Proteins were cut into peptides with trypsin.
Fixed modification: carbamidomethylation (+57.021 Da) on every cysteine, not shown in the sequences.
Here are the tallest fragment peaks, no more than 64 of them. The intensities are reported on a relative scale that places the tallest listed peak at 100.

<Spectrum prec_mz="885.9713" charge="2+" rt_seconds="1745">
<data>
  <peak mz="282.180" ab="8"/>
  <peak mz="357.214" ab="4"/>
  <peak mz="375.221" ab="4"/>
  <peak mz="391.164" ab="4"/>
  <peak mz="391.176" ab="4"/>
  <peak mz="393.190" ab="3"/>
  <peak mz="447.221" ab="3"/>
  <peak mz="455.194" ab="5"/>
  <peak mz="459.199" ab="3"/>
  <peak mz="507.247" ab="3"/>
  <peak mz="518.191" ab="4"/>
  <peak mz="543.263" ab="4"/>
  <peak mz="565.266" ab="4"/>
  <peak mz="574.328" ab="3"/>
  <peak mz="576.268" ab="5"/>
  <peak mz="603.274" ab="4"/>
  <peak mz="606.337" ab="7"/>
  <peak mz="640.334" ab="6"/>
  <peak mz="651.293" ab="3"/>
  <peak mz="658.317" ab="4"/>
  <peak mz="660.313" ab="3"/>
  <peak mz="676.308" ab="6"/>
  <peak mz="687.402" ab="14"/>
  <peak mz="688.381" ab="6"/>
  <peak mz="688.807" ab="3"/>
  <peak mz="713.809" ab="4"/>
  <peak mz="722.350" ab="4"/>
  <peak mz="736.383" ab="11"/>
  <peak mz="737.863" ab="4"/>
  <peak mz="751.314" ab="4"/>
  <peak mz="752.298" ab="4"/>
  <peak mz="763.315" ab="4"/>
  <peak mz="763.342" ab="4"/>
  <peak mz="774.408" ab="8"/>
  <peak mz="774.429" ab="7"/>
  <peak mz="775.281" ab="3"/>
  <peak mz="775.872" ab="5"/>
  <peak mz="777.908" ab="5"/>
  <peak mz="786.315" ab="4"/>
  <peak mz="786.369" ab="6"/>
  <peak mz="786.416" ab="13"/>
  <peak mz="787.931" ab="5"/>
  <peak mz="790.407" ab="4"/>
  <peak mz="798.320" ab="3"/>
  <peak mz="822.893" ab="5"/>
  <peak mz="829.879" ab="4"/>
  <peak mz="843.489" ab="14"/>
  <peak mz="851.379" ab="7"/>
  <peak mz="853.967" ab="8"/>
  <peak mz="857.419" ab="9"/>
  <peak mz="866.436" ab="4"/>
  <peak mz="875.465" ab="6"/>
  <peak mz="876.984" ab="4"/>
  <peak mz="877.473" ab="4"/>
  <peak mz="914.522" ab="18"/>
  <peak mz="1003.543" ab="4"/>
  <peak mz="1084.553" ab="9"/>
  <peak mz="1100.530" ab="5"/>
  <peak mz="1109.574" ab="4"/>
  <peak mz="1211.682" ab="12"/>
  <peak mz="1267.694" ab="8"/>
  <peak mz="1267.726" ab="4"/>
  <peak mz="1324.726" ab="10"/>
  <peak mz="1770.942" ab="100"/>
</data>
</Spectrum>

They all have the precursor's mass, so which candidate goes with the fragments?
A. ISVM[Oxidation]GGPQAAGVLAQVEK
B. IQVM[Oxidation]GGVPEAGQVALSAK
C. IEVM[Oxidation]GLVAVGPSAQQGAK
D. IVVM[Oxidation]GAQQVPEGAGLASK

Answer: A
Match counts for b and y ions: 13 for A, 0 for B, 1 for C and 0 for D.

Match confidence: 99%
Peak labels: 282.18: b3-H2O+, 357.21: y3-H2O+, 375.22: y3+, 391.16: int SVM[Oxidation]G, 447.22: b4+, 543.26: b6-H2O+, 574.33: y5+, 658.32: b7+, 687.40: y6+, 736.38: y15++, 786.37: b8+, 843.49: y8+, 853.97: precursor-CH4SO++, 857.42: b9+, 876.98: precursor-H2O++, 877.47: precursor-NH3++, 914.52: y9+, 1084.55: b12+, 1267.69: y13+, 1324.73: y14+, 1770.94: precursor+